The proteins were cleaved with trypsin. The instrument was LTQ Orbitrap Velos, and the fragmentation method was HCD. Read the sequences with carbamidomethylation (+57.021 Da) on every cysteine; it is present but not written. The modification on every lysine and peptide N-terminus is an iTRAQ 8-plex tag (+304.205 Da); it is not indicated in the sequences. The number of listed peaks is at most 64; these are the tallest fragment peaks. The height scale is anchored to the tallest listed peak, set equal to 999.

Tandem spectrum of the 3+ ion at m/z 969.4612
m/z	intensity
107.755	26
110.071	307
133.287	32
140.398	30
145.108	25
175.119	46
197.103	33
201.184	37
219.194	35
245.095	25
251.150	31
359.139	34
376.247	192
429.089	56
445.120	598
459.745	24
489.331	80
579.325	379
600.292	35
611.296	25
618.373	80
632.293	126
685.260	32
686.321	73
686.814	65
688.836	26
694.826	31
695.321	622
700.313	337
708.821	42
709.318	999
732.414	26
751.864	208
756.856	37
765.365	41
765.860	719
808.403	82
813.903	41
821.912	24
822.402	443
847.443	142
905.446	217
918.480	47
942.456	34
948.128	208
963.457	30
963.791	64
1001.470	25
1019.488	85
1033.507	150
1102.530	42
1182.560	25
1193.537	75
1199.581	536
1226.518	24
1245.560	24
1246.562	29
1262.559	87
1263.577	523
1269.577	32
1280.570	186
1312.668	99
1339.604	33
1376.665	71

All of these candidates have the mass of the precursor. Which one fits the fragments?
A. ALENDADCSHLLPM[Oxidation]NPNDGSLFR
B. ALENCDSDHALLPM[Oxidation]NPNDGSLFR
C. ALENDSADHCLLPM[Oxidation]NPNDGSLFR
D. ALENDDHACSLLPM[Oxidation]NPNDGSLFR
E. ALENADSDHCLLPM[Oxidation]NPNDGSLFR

ALENDADCSHLLPM[Oxidation]NPNDGSLFR, candidate A.

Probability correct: 99%
Peak assignments:
709.318,b10^2
765.860,b11^2
1199.581,y11-CH4SO
1263.577,y11
822.402,b12^2
579.325,y5
700.313,b10-H2O^2
110.071,imm. H
905.446,y8
948.128,parent-CH4SO^3
376.247,b1
1280.570,b9
1033.507,b7
847.443,b5
632.293,y11^2
1312.668,y12-CH4SO
1262.559,b9-H2O
1019.488,y9
808.403,y7
489.331,b2
618.373,b3
1193.537,b8
1376.665,y12
963.791,parent-NH3^3
918.480,b6
175.119,y1
1102.530,y10-CH4SO
813.903,y14^2
756.856,b11-H2O^2
600.292,y11-CH4SO^2
359.139,int. PM[Oxidation]N
685.260,int. PM[Oxidation]NPND
251.150,int. HL
963.457,parent-H2O^3
1246.562,y11-NH3
732.414,b4
688.836,y12^2
245.095,int. PM[Oxidation]
1001.470,b15^2
1245.560,y11-H2O